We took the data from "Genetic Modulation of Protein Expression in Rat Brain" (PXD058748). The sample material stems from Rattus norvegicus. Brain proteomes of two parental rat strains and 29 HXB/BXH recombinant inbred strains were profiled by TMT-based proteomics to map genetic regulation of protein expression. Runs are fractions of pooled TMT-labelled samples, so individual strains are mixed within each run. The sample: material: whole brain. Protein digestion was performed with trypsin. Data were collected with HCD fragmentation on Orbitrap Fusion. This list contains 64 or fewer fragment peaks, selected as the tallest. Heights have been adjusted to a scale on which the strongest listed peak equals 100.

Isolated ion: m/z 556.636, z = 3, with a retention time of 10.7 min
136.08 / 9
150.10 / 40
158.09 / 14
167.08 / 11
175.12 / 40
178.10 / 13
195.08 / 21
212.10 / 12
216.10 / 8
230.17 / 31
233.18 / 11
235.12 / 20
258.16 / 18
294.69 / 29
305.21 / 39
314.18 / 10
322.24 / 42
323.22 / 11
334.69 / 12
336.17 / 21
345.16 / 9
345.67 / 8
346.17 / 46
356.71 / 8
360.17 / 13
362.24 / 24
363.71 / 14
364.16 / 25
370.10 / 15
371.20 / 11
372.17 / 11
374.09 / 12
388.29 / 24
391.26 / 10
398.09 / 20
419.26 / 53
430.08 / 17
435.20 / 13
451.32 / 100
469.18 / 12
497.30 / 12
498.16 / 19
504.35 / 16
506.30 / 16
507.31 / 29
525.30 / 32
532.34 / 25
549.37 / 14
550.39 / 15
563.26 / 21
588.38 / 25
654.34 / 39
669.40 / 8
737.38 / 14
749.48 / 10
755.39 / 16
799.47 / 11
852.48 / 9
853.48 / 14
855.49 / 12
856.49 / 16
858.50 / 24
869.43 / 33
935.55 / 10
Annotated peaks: 451.32 y1; 654.34 b3; 305.21 whole tag; 869.43 b5; 525.30 b2; 294.69 y2^2; 588.38 y2; 362.24 b1; 755.39 b4; 737.38 b4-H2O; 497.30 a2; 799.47 y4; 136.08 Imm-Y
Top candidate: (tmtpro)-GYETNPNHK(tmtpro)
How sure: high
Modified residues: a TMTpro tag on the N-terminus and a TMTpro tag on K9; Calculated mass: 1666.8924 Da; Matched intensity: 29%